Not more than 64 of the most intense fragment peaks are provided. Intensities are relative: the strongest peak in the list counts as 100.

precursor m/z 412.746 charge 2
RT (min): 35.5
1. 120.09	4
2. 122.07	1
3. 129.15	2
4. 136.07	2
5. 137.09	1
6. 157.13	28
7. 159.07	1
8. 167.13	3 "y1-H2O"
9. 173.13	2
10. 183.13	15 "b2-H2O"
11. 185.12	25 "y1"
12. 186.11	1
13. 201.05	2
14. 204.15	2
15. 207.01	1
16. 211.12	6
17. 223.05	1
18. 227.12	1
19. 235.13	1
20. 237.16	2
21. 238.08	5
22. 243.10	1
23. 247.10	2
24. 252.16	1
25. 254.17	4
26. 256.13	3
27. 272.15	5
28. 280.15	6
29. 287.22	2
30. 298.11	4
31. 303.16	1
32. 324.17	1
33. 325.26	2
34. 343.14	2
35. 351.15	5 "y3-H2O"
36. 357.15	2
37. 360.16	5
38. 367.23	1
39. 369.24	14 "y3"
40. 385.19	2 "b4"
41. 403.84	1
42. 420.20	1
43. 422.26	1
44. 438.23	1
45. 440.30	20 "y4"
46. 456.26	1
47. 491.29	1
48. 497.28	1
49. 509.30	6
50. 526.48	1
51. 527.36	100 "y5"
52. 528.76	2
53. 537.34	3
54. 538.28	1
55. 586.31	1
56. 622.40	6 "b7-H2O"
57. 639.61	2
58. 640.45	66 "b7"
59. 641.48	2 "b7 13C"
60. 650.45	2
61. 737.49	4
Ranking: {"ISPSAALR(+10.01)": 0.99}
Modifications: a heavy SILAC label on R8; Calculated mass: 823.4791 Da; Matched intensity: 65%; Backbone bonds with an ion: 4 of 7; Organism: Homo sapiens; Residues the ladder does not order: I1-P3, A6-L7

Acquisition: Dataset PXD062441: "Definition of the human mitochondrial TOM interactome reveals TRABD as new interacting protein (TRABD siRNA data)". Material from Homo sapiens was analysed. Sample details: strain: HEK293 Flp-In T-REx; material: whole cell lysate; medium: SILAC DMEM high glucose with 10% dialyzed FBS; time: 72 h after siRNA transfection; silac mix: TRABD siRNA versus non-targeting siRNA. Digested with trypsin. Fragmentation was carried out by HCD, with Orbitrap Ascend as the instrument. The fragment scans are low resolution (about ±0.5 m/z).